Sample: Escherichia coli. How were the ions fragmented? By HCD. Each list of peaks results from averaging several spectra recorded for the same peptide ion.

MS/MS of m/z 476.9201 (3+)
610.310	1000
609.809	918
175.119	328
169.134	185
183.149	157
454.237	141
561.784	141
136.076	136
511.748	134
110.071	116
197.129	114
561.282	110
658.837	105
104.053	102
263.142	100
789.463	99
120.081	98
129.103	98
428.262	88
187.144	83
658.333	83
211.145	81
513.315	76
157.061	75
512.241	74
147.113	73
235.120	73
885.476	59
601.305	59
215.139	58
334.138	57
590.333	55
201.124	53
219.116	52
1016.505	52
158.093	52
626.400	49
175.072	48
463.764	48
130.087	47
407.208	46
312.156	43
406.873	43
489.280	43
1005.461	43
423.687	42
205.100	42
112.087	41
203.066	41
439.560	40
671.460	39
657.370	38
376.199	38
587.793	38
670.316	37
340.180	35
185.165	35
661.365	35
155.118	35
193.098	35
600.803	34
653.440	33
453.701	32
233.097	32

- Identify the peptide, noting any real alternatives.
  LPPVDVETQPGVR, carrying a sodium ion in place of a proton (+21.982 Da) at an undetermined site (99%)

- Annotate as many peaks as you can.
  112.087 is R-NH3 immonium; 158.093 is y1-NH3; 175.119 is y1; 183.149 is a2; 211.145 is b2; 312.156 is int. PVD; 406.873 is y11+++; 407.208 is y11+++ iso1; 428.262 is y4; 454.237 is y8++; 511.748 is y9++; 512.241 is y9++ iso1; 561.282 is y10++; 561.784 is y10++ iso1; 600.803 is y11-H2O++; 609.809 is y11++; 610.310 is y11++ iso1; 657.370 is y6; 658.333 is y12++; 658.837 is y12++ iso1; 1005.461 is y9-NH3